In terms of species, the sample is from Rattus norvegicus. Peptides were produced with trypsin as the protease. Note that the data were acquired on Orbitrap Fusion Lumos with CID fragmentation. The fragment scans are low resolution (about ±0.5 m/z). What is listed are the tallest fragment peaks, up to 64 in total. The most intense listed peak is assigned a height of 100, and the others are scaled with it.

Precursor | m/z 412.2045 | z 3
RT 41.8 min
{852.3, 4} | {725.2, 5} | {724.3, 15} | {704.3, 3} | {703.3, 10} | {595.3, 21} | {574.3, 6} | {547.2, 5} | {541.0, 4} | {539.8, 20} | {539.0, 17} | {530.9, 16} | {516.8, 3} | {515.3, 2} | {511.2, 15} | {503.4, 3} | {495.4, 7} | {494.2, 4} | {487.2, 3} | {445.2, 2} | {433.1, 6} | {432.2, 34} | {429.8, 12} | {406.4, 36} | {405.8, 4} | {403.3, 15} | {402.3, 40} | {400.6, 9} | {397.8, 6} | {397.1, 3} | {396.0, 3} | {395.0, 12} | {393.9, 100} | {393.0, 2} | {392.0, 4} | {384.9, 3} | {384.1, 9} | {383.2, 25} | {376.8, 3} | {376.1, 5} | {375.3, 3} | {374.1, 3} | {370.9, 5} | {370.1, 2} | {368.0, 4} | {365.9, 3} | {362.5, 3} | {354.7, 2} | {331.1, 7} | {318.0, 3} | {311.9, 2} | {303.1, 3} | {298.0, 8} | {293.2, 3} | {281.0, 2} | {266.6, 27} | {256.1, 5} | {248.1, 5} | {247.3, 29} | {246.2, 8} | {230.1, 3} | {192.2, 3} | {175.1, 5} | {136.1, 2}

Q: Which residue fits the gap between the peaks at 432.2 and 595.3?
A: Gap of 163.1 observed, consistent with residue mass 163.1 for tyrosine (Y).

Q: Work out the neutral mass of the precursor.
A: Taking the proton mass 1.00728 off the m/z and then multiplying by 3 gives 1233.592 Da.

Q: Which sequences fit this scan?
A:
  [TMT6plex]-SDYEQHAR - 99%

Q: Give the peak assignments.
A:
- Y immonium, 136.1
- y1, 175.1
- y2, 246.2
- y4^2, 256.1
- y3, 383.2
- y3 13C, 384.1
- y6^2, 402.3
- precursor-18^3, 406.4
- b2, 432.2
- b2 13C, 433.1
- b6^2, 495.4
- y4, 511.2
- b7^2, 530.9
- b3, 595.3
- b4, 724.3
- b4 13C, 725.2
- b5, 852.3

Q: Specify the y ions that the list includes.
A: y1, y2, y3, y4 and y6.